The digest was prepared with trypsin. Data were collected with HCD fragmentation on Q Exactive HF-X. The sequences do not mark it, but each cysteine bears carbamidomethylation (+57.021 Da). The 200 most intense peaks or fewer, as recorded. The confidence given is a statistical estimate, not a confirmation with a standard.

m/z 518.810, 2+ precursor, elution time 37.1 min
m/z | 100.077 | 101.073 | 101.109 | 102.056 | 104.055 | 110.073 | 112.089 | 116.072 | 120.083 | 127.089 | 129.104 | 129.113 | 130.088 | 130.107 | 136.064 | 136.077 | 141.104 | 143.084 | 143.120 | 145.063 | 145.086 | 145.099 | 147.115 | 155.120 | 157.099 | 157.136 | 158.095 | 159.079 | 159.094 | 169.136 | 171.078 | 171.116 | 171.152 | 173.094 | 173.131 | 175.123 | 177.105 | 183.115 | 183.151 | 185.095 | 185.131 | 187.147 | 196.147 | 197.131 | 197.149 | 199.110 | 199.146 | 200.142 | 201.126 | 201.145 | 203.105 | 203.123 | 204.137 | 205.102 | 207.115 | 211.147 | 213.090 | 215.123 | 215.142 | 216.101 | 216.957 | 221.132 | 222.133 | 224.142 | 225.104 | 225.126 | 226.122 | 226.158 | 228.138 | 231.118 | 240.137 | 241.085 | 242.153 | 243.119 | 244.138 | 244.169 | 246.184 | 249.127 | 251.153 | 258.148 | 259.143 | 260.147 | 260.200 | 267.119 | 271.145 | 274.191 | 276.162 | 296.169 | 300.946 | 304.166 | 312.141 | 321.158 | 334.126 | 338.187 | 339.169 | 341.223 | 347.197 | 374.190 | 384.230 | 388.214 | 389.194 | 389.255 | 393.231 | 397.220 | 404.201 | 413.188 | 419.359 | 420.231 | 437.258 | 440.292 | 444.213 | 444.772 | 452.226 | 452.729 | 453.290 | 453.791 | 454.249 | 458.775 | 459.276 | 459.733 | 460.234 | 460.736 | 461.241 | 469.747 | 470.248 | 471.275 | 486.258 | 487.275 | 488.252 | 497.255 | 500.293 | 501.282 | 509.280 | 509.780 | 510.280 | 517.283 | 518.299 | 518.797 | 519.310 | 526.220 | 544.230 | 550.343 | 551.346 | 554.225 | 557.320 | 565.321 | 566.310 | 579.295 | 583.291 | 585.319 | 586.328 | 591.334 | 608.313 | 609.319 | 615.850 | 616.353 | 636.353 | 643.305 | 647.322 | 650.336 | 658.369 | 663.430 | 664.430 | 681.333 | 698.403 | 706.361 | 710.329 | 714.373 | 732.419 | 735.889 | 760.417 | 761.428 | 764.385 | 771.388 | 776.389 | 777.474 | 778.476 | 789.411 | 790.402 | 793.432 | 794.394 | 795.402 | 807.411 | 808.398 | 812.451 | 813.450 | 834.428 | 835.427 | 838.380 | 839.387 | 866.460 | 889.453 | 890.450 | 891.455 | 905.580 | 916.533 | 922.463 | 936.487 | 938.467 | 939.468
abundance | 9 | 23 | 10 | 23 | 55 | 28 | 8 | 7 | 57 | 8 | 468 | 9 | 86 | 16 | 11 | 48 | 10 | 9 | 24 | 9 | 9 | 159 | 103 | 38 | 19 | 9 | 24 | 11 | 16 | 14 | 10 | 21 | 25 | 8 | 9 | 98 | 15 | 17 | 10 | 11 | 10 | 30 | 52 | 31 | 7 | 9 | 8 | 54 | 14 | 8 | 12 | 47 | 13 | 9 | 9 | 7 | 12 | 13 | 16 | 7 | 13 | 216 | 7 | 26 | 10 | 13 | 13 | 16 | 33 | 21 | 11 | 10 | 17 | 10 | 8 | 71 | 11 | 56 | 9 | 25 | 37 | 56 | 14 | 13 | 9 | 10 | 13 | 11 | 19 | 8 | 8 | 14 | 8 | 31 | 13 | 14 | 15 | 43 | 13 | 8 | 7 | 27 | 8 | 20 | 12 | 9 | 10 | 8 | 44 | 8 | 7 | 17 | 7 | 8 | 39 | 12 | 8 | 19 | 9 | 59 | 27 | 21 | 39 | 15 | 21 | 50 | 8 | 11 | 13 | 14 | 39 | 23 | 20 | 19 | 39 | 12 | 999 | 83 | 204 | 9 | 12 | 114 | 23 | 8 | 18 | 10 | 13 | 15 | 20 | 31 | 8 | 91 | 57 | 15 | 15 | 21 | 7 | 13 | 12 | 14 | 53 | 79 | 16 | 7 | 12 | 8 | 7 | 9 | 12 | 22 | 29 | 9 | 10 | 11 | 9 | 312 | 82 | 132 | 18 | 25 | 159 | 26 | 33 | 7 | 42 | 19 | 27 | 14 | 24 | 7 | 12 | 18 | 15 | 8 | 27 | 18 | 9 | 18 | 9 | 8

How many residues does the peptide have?
Number of residues: 8.

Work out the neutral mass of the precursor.
1035.605 Da, where the mass equals 2 times (m/z − 1.00728).

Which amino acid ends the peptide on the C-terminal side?
It is arginine (R).

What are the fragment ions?
y1 +R: 175.123
y2 +Y: 338.187
y3 +V: 437.258
y4 +I: 550.343
y5 +I: 663.430
y6 +N: 777.474
y7 +K: 905.580
y7++: 453.290
b2 +MK: 260.147
b3 +N: 374.190
b4 +I: 487.275
y1-NH3: 158.095
y2-NH3: 321.158
y3-NH3: 420.231
y7-NH3++: 444.772
b2-NH3: 243.119
b4-NH3: 470.248
NII internal: 341.223
NIIV internal: 440.292
imm K: 101.109
imm M: 104.055
imm R-NH3: 112.089
imm Y: 136.077
y7++ isotope: 453.791
y4 isotope: 551.346
y5 isotope: 664.430
y6 isotope: 778.476

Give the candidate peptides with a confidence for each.
MKNIIVYR 99%